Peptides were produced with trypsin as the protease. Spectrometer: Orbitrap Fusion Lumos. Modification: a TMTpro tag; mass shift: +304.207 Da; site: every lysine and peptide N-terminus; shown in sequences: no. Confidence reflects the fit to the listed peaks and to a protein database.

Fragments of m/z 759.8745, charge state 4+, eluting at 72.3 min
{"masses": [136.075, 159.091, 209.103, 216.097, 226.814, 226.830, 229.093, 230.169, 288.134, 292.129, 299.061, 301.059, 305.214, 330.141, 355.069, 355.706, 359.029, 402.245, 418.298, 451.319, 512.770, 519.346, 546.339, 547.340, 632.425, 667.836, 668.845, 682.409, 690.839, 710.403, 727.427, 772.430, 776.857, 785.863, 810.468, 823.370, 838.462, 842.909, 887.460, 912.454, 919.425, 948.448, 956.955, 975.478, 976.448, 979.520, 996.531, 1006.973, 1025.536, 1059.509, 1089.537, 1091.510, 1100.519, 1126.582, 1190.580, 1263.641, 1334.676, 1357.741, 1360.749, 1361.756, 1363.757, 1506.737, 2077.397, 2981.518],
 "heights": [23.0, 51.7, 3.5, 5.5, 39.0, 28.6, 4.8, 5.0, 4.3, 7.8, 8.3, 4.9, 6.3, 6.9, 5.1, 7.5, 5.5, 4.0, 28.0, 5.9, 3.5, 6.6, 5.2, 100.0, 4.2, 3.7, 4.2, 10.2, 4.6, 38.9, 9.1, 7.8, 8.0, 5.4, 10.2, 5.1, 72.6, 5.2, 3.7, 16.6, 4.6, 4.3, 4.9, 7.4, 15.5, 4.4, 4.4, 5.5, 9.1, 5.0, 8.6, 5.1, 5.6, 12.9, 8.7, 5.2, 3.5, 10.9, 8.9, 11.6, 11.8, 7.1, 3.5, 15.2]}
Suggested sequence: LEYQWTNNIGDAHTIGTRPDNGM(+15.99)L, 85%; or LEYQWTNNIGDAHTIGTRP(+15.99)DNGML, 5%
The fragments leave the site open.
Formula: C125[13C]7H203N35[15N]2O43S
Precursor mass error: -1.4 ppm
Explained intensity: 66%
Cleavages seen: 10 of 23
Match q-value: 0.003
Precursor neutral mass: 3035.469 Da
Peptide ends: one end was not made by the enzyme
Order not fixed by the main ion series: T6-I9, G10-H13, T17-L24
Fragment matches (best match): 136.075 [immonium Y] | 159.091 [immonium W] | 209.103 [internal-AH] | 216.097 [internal-TN] | 229.093 [internal-NN] | 288.134 [internal-WT] | 292.129 [internal-YQ] | 305.214 [intact tag] | 330.141 [internal-TNN] | 418.298 [b1] | 519.346 [a2] | 547.340 [b2] | 682.409 [a3] | 690.839 [y13-18^2] | 710.403 [b3] | 776.857 [y15-18^2] | 785.863 [y15^2] | 810.468 [a4] | 838.462 [b4] | 912.454 [y9-64] | 919.425 [y8] | 976.448 [y9] | 1006.973 [y19^2] | 1025.536 [y10-64] | 1089.537 [y10] | 1091.510 [y20-17^2] | 1126.582 [y11-64] | 1190.580 [y11] | 1263.641 [y12-64] | 1334.676 [y13-64] | 1506.737 [b10-17]